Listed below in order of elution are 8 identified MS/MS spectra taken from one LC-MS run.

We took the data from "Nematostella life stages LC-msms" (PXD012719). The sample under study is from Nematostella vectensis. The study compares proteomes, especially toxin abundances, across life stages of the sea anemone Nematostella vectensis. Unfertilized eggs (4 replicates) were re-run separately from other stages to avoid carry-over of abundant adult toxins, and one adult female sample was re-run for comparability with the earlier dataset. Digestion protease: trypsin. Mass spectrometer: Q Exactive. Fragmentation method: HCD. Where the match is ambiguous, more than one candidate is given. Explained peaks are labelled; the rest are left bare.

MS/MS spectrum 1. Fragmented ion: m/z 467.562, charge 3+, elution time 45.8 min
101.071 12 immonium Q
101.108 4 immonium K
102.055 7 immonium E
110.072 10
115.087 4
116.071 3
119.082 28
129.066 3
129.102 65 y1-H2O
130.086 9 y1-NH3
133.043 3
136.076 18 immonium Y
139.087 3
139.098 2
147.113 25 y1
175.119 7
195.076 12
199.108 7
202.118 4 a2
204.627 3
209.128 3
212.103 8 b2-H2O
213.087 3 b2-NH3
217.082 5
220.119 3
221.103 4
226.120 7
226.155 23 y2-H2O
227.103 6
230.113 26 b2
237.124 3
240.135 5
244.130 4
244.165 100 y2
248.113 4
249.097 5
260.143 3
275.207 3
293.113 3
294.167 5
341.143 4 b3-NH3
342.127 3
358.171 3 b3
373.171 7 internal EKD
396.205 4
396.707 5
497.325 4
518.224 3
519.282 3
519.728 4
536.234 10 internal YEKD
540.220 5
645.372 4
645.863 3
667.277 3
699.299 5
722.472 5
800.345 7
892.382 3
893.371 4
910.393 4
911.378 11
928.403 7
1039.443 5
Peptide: TQQTYYEKDPK
Probability correct: 0.90
Bond coverage: 4 of 10
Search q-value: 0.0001
Precursor neutral mass: 1399.664 Da

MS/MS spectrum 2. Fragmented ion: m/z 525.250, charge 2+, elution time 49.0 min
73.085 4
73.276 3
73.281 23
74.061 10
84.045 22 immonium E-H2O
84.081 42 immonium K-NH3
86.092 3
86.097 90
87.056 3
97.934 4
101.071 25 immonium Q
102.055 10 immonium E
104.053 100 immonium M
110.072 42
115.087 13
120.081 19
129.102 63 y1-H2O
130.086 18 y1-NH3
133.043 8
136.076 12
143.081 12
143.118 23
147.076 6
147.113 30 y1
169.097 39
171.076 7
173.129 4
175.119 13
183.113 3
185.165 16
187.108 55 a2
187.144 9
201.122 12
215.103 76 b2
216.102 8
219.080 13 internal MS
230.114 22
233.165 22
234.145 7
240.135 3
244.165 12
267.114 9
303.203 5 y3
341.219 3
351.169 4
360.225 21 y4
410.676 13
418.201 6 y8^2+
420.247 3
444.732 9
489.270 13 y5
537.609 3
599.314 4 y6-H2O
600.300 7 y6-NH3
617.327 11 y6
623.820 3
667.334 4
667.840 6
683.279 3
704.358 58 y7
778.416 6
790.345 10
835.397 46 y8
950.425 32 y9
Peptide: VDMSQEGGVK
Probability correct: 0.99
Bond coverage: 8 of 9
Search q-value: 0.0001
Precursor neutral mass: 1048.485 Da

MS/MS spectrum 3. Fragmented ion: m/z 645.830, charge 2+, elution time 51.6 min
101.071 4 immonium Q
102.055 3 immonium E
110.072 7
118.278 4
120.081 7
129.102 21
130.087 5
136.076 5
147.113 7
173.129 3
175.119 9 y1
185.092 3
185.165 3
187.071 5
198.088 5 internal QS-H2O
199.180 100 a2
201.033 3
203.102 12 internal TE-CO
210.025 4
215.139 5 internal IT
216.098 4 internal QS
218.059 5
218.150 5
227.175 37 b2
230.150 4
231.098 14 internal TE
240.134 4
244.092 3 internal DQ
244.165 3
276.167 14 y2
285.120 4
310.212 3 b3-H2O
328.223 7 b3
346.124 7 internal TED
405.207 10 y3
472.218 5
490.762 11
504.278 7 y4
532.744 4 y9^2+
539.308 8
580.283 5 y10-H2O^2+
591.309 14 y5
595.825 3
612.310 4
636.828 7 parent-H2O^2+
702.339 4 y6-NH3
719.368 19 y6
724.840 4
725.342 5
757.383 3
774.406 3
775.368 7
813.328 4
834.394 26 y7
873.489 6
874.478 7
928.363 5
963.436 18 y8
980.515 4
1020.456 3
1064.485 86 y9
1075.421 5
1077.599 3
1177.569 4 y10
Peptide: IITEDQSVETR
Probability correct: 0.99
Bond coverage: 10 of 10
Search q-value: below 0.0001
Precursor neutral mass: 1289.645 Da

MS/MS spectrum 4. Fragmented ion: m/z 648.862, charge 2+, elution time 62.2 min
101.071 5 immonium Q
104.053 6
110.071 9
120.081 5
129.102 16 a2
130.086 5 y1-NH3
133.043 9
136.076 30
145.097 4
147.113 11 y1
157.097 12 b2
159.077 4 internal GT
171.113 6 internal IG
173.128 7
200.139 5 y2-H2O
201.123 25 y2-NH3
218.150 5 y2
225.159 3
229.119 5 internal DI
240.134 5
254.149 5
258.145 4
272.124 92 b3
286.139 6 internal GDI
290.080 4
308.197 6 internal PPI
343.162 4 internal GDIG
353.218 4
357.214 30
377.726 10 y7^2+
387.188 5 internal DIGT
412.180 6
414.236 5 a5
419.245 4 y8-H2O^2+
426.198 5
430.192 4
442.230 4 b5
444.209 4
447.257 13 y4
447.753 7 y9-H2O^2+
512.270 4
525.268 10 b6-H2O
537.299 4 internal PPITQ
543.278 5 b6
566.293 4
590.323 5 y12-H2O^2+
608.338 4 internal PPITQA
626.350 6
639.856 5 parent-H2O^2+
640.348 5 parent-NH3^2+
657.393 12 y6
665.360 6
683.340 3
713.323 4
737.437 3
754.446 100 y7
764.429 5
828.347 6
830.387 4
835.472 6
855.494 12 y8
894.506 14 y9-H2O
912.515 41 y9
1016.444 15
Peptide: VGDIGTPPITQAK
Probability correct: 0.99
Bond coverage: 9 of 12
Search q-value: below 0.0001
Precursor neutral mass: 1295.709 Da

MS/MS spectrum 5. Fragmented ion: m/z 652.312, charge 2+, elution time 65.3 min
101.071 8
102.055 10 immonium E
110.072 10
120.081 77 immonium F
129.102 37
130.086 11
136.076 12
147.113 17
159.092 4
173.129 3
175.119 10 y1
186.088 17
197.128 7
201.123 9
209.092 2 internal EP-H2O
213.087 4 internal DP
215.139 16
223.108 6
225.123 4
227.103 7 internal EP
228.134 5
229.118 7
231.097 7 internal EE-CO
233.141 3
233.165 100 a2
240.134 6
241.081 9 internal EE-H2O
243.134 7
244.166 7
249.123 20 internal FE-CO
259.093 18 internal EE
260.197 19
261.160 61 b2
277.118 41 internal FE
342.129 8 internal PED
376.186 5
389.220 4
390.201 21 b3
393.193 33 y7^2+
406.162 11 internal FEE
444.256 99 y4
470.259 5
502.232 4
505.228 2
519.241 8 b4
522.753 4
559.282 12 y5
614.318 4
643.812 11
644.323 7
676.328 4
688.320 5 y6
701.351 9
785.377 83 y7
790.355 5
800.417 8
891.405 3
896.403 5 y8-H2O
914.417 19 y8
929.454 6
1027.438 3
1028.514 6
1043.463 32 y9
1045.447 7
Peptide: LFEEPEDPATR
Probability correct: 0.99
Bond coverage: 7 of 10
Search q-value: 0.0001
Precursor neutral mass: 1302.609 Da

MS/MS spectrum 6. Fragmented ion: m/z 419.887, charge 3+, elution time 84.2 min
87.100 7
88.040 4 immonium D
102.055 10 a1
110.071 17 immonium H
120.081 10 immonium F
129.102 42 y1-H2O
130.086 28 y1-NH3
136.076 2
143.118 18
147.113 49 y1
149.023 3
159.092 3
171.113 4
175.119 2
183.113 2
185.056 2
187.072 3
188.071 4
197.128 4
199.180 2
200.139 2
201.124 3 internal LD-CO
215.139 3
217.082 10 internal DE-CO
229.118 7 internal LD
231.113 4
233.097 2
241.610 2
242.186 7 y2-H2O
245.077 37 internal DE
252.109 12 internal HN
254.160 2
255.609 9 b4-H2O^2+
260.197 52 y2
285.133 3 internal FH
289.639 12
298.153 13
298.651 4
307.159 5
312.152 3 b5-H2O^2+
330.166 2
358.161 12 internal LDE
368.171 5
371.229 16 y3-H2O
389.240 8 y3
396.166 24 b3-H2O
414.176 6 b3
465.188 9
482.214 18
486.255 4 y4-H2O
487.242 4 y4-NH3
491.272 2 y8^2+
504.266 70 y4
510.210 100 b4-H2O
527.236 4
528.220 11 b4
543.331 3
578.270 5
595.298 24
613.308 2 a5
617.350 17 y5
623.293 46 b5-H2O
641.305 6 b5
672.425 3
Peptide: EFHNILDEIK
Probability correct: 0.99
Bond coverage: 8 of 9
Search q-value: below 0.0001
Precursor neutral mass: 1256.639 Da

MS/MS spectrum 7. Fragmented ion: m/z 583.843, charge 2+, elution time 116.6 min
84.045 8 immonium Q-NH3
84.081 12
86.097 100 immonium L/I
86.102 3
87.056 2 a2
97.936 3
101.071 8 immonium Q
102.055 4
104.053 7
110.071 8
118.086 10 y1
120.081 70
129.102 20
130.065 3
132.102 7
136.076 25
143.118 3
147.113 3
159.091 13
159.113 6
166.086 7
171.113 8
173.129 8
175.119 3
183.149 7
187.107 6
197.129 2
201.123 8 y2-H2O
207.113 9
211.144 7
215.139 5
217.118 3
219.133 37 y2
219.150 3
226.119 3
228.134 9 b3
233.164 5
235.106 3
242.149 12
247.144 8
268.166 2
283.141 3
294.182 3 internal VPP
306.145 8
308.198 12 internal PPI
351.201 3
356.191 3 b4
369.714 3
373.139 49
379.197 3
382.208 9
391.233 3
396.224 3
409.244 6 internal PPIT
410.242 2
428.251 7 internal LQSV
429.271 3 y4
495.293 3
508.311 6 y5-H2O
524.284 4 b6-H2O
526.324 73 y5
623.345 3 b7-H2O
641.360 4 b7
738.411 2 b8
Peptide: GGLQSVVPPITV
Probability correct: 0.99
Bond coverage: 6 of 11
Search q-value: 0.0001
Precursor neutral mass: 1165.671 Da

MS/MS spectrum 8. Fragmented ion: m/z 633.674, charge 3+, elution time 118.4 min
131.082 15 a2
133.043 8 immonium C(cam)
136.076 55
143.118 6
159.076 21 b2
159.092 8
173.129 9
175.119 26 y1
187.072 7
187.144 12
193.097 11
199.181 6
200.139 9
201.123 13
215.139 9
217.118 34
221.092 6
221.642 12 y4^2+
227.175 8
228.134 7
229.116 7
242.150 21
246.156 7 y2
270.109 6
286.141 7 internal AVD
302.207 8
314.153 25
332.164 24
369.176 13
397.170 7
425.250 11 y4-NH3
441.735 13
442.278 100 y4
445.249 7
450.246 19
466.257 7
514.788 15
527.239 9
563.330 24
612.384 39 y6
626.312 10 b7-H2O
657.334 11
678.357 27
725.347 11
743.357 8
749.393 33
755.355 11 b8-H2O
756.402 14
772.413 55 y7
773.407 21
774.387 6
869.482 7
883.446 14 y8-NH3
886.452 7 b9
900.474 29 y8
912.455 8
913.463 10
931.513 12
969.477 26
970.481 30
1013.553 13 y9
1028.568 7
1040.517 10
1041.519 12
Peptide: SAVDATVEILQC[+57.0215]GIPVAR
Probability correct: 0.90
Bond coverage: 8 of 17
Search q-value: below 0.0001
Precursor neutral mass: 1898.000 Da
Probable co-eluting peptide: IQEGVESLAGYADIFQR [z=3] - 242.150 (b2), 450.246 (y3), 563.330 (y4), 678.357 (y5), 743.357 (b7), 749.393 (y6), 912.455 (y7), 969.477 (y8), 1040.517 (y9)